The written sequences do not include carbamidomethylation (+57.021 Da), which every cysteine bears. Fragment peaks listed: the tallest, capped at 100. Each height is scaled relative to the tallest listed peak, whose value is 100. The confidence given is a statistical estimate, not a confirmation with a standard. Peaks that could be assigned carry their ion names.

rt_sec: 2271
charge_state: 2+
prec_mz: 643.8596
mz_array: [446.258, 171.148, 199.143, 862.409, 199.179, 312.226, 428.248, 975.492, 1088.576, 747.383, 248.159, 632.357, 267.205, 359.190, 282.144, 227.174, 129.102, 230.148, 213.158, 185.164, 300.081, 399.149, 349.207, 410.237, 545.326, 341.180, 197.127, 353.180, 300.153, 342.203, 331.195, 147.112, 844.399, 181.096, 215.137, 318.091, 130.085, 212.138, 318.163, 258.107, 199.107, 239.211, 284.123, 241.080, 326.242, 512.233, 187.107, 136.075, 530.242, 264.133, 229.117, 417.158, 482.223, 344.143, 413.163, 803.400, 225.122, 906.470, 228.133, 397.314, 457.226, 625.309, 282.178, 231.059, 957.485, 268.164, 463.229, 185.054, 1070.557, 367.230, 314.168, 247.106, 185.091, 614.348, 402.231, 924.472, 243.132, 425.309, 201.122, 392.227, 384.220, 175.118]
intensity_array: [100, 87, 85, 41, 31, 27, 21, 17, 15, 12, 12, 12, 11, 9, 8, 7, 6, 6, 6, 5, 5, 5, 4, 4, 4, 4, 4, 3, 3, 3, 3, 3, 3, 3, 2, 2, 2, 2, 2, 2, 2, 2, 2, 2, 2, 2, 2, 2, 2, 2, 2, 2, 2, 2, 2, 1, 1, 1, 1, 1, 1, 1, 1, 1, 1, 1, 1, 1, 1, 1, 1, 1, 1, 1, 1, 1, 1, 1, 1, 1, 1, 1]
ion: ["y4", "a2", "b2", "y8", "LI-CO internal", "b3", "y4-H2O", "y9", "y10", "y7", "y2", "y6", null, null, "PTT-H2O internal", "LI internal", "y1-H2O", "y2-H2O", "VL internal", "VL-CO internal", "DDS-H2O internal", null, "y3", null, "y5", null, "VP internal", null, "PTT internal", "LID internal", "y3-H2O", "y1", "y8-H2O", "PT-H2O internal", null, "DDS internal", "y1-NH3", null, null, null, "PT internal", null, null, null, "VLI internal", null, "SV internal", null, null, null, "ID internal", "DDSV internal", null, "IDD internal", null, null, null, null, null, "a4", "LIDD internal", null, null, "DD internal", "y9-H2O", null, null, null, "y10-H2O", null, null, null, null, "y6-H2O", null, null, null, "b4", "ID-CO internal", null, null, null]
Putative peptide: VVLIDDSVPTTK
Reliability: 99%
Modified residues: none; Backbone bonds with an ion: 10 of 11; Source protein: UBX domain-containing protein 2B (UBXN2B, Q14CS0); Residues: 247-258; Observed mass: 1285.705 Da

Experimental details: The sample derives from Homo sapiens. Method used for fragmentation: HCD.